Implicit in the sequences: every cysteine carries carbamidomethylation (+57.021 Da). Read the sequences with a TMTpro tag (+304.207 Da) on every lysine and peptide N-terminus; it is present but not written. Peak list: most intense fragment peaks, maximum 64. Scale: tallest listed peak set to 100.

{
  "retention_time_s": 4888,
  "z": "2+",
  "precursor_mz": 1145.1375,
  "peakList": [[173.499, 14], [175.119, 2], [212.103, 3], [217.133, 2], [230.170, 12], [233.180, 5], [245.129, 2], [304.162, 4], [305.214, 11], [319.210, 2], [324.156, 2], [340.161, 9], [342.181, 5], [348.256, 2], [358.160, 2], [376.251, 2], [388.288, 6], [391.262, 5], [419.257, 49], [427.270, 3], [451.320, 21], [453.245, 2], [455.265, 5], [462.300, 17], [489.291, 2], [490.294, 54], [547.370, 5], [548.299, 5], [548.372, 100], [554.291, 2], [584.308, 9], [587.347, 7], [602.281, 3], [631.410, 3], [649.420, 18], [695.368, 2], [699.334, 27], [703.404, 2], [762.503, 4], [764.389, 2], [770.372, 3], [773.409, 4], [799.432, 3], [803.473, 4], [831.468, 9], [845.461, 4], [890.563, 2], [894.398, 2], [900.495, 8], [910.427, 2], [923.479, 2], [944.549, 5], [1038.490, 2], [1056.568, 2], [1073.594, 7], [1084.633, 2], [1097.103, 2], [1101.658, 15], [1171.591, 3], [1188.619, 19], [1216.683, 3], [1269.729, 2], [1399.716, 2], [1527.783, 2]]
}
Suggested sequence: NAPPFLEDPNQLTPK
Confidence: very strong, 99%
Other possibilities: none found
Formula: C92[13C]14H167N21[15N]4O30 | Theoretical neutral mass: 2288.2662 Da | Matched intensity: 82% | Cleavages seen: 12 of 14 | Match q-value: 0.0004 | From protein: Translocase of inner mitochondrial membrane 17b (Timm17b, A0A8J8XD91) | Location: 170-184 | Organism: Rattus norvegicus | Neutral mass: 2288.260 Da | Stretches of unproven order: P4-F5, P9-N10
Peak identities:
451.320: y1
548.372: y2
649.420: y3
762.503: y4
890.563: y5
1101.658: y7
1216.683: y8
900.495: y13²⁺
419.257: b1
490.294: b2
587.347: b3
831.468: b5
944.549: b6
1073.594: b7
1188.619: b8
1399.716: b10
1527.783: b11
631.410: y3-H2O
1084.633: y7-NH3
1056.568: b7-NH3
1171.591: b8-NH3
391.262: a1
462.300: a2
803.473: a5
212.103: int PN
217.133: int PF-CO
245.129: int PF
340.161: int PNQ
342.181: int PPF
358.160: int LED
453.245: int PNQL
455.265: int PPFL
554.291: int PNQLT
584.308: int PPFLE
602.281: int PFLED
699.334: int PPFLED
305.214: whole tag

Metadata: Sample from Rattus norvegicus. Conditions of this sample: material: whole brain. The digestion used trypsin. Precursors were fragmented using HCD; instrument: Orbitrap Fusion.